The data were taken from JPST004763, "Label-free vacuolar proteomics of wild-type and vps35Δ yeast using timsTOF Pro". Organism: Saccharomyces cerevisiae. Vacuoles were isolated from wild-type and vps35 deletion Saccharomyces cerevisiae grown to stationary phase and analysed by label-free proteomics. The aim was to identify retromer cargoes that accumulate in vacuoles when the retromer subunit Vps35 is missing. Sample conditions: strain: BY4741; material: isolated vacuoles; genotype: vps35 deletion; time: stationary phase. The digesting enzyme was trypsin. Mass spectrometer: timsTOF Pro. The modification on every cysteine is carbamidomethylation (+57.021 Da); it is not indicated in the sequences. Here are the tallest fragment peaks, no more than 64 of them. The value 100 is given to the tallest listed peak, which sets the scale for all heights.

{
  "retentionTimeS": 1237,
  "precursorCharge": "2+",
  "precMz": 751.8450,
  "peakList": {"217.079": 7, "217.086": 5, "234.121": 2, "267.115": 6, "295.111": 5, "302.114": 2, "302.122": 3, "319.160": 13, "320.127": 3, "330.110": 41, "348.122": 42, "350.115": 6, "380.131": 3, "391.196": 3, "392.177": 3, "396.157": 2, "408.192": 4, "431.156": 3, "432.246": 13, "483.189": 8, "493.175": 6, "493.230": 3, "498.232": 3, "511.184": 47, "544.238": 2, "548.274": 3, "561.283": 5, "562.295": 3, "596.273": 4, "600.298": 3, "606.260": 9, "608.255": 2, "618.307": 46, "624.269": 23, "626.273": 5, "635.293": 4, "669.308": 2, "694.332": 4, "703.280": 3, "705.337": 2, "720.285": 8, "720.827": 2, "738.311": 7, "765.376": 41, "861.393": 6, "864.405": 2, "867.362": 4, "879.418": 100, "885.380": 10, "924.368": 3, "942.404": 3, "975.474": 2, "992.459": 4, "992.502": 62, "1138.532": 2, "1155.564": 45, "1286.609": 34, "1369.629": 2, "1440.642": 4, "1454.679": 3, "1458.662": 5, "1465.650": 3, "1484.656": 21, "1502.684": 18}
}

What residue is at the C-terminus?
Residue: lysine (K).

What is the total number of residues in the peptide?
The peptide has 13 residues.

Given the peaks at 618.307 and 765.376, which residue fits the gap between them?
Gap: 147.069 | Match: phenylalanine (F) | Residue mass: 147.068

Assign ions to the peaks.
217.079 b2+ | 267.115 int. MY-CO | 295.111 int. MY | 319.160 y3+ | 320.127 a3+ | 330.110 b3-H2O+ | 348.122 b3+ | 391.196 int. YLN | 396.157 int. TMY | 408.192 int. MYL | 432.246 y4+ | 483.189 a4+ | 493.175 b4-H2O+ | 511.184 b4+ | 561.283 y5+ | 596.273 a5+ | 600.298 y6-H2O+ | 606.260 b5-H2O+ | 618.307 y6+ | 624.269 b5+ | 635.293 y11-NH3++ | 694.332 y12++ | 738.311 b6+ | 765.376 y7+ | 867.362 b7-H2O+ | 879.418 y8+ | 885.380 b7+ | 942.404 b8+ | 975.474 y9-NH3+ | 992.502 y9+ | 1138.532 y10-NH3+ | 1155.564 y10+ | 1286.609 y11+ | 1502.684 parent+

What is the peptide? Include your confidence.
DTMYLNFGELGDK (99%)